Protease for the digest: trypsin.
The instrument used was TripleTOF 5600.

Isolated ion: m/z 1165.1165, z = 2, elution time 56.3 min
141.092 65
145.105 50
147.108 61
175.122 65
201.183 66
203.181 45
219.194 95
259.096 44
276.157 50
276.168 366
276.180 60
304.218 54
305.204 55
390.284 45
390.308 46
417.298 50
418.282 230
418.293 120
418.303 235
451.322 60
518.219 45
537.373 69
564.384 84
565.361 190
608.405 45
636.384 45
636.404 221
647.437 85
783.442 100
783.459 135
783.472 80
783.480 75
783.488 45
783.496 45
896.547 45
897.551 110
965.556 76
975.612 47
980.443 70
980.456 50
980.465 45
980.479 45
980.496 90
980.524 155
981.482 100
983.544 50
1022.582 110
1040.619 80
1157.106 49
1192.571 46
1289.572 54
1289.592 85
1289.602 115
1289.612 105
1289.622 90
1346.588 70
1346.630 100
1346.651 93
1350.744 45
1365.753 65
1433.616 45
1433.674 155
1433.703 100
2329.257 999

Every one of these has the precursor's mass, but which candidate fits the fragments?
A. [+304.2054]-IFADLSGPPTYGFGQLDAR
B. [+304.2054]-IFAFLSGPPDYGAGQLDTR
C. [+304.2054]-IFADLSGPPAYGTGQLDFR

Answer: B

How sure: 99%
Assignments: 175.122 -> y1+; 276.168 -> y2+; 980.479 -> y9+; 1192.571 -> y11+; 1289.612 -> y12+; 1346.630 -> y13+; 1433.674 -> y14+; 418.293 -> b1+; 565.361 -> b2+; 636.404 -> b3+; 783.472 -> b4+; 896.547 -> b5+; 1040.619 -> b7+; 1022.582 -> b7-H2O+; 390.308 -> a1+; 537.373 -> a2+; 608.405 -> a3+